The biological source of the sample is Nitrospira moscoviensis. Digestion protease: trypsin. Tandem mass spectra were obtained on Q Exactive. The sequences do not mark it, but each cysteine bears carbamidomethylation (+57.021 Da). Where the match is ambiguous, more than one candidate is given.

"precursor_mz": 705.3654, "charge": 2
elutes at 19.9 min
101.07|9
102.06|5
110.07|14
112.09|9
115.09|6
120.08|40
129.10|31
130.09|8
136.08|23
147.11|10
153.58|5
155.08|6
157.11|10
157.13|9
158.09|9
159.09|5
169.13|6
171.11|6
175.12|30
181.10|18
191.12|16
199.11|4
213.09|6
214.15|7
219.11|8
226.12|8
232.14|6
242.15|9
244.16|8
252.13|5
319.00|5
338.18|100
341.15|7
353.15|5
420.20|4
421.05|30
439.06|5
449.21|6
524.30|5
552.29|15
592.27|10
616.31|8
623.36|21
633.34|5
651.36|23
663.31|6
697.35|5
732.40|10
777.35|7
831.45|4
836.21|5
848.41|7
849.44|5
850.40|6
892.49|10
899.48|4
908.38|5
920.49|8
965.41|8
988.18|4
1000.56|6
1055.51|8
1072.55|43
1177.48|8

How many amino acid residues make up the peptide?
The peptide is 11 residues long.

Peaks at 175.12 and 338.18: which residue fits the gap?
A gap of 163.06 fits tyrosine (Y), residue mass 163.06.

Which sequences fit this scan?
- RYELAVPQDYR - 99%

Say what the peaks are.
175.12 [y_1] | 338.18 [y_2] | 449.21 [b_3] | 633.34 [b_5] | 732.40 [b_6] | 1072.55 [b_9] | 157.11 [y_1-H2O] | 158.09 [y_1-NH3] | 616.31 [b_5-NH3] | 1055.51 [b_9-NH3] | 341.15 [int PQD] | 101.07 [imm. Q] | 102.06 [imm. E] | 112.09 [imm. R-NH3] | 136.08 [imm. Y]

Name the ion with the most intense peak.
That's y_2 at m/z 338.18, in other words the last 2 residues (YR), charge 1+.

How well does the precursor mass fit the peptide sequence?
The error is +4.5 ppm, given a calculated m/z of 705.3622.

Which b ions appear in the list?
b3, b5, b6 and b9.

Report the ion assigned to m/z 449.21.
The peak at m/z 449.21 is the ion b_3, which here means the first 3 residues (RYE), charge 1+.